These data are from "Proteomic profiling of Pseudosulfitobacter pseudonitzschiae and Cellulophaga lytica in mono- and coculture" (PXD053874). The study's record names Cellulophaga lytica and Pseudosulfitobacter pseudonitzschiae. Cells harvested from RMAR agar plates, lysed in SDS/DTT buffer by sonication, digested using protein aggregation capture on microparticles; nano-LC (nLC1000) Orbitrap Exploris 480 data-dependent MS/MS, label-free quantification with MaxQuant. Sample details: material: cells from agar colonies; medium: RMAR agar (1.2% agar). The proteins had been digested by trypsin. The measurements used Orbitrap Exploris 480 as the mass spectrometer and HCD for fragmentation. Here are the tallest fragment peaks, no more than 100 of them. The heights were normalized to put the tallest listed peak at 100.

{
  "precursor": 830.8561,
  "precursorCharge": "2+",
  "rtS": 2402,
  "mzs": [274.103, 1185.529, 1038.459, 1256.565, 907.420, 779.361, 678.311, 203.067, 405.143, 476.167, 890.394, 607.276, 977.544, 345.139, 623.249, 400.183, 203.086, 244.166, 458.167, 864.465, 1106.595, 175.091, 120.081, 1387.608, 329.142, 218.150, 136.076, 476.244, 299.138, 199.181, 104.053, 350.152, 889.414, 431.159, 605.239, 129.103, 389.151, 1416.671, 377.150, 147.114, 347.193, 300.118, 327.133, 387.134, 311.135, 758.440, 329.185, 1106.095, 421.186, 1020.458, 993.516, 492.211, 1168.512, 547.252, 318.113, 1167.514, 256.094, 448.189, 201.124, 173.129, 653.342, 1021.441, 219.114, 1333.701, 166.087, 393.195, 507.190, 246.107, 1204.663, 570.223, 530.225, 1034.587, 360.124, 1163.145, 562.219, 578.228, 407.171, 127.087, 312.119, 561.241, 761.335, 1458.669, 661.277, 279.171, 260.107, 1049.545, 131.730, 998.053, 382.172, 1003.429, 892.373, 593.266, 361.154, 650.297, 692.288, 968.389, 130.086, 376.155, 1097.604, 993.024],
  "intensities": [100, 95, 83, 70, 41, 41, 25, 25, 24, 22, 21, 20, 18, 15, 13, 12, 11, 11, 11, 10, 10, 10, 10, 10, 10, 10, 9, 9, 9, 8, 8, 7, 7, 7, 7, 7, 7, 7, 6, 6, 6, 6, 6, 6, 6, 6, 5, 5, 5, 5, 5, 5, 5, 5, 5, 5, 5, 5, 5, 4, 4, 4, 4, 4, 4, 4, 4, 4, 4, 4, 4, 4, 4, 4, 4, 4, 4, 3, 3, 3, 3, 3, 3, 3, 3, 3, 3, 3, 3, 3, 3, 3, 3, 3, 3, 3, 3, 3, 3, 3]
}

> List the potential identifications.
SDAMAFMQTAMEEAK (almost certain, 99%)

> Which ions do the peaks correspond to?
m/z 147.11: y1 +K
m/z 218.15: y2 +A
m/z 347.19: y3 +E
m/z 607.28: y5 +ME
m/z 678.31: y6 +A
m/z 779.36: y7 +T
m/z 907.42: y8 +Q
m/z 1038.46: y9 +M
m/z 1185.53: y10 +F
m/z 593.27: y10^2
m/z 1256.57: y11 +A
m/z 1387.61: y12 +M
m/z 203.07: b2 +SD
m/z 274.10: b3 +A
m/z 405.14: b4 +M
m/z 623.25: b6 +AF
m/z 129.10: y1-H2O
m/z 130.09: y1-NH3
m/z 201.12: y2-NH3
m/z 329.19: y3-H2O
m/z 889.41: y8-H2O
m/z 890.39: y8-NH3
m/z 1020.46: y9-H2O
m/z 1021.44: y9-NH3
m/z 1167.51: y10-H2O
m/z 1168.51: y10-NH3
m/z 256.09: b3-H2O
m/z 387.13: b4-H2O
m/z 458.17: b5-H2O
m/z 605.24: b6-H2O
m/z 246.11: a3
m/z 377.15: a4
m/z 175.09: int AM-CO
m/z 203.09: int AM
m/z 219.11: int AF
m/z 260.11: int MQ
m/z 318.11: int DAM
m/z 350.15: int MAF
m/z 361.15: int MQT
m/z 389.15: int DAMA
m/z 104.05: immonium M
m/z 120.08: immonium F

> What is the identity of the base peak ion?
That's b3 at m/z 274.103, in other words the first 3 residues (SDA), charge 1+.

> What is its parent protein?
Ribonuclease Y (rny, F0RFB2, Cellulophaga lytica), residues 170 to 184.

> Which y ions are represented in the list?
y1, y2, y3, y5, y6, y7, y8, y9, y10, y11 and y12.

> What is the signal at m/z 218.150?
The peak at m/z 218.150 is the ion y2, which here means the last 2 residues (AK), charge 1+.